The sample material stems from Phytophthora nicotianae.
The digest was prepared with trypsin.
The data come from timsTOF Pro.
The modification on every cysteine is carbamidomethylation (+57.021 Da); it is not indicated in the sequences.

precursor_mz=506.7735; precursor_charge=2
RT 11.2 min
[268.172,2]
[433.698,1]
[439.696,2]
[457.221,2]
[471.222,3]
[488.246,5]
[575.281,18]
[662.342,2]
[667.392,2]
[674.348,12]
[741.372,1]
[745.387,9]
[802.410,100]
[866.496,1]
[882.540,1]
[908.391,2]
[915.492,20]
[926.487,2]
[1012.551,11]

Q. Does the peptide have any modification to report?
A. Yes. What should be reported: deamidation on N9.

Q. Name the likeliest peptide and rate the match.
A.
* PIGAVSPTN(deam)R - probable

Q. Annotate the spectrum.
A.
- 471.222: y4-NH3
- 488.246: y4
- 575.281: y5
- 674.348: y6
- 745.387: y7
- 802.410: y8
- 915.492: y9
- 1012.551: precursor

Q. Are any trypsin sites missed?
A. Zero missed sites.

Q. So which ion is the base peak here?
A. Ion: y8. m/z: 802.410. Corresponds to the last 8 residues (GAVSPTNR), charge 1+.

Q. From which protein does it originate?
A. MARVEL domain-containing protein (L916_02271, W2JNU7), residues 28 to 37 (shared; other genes: 2).